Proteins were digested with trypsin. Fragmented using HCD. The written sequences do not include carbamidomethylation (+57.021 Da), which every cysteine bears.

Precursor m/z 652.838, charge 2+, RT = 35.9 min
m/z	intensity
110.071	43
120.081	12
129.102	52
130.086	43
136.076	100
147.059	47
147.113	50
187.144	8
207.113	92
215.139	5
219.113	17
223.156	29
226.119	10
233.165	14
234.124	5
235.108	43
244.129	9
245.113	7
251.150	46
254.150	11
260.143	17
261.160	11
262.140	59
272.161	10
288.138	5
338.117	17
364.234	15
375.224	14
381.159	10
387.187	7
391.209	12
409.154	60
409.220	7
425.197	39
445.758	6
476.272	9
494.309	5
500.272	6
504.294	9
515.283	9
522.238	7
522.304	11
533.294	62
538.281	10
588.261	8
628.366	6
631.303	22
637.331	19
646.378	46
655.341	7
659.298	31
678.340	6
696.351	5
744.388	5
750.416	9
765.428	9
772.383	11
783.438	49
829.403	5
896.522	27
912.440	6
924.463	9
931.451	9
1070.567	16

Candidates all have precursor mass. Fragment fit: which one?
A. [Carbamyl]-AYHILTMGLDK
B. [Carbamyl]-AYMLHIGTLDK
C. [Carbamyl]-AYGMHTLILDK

[Carbamyl]-AYMLHIGTLDK, option B. Matching the b and y ions to the spectrum gives 4 for A, 13 for B and 3 for C.

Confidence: secure, 99%
Peak labels: imm Y (136.08), y5 (533.29), b3 (409.15), y2 (262.14), y1-H2O (129.10), y1 (147.11), y7 (783.44), y6 (646.38), int LH (251.15), imm H (110.07), y1-NH3 (130.09), b5 (659.30), int LH-CO (223.16), y8 (896.52), a5 (631.30), int LHI (364.23), y3 (375.22), b6 (772.38), int IGT-H2O (254.15), a3 (381.16), int IGT (272.16), y2-H2O (244.13), y5-H2O (515.28), y4 (476.27), y7-H2O (765.43), int TL-CO (187.14), b4 (522.24), y2-NH3 (245.11), int GTLD (387.19), int HIGT (409.22), y6-H2O (628.37), b8-H2O (912.44), b7 (829.40), int TL (215.14), a6 (744.39)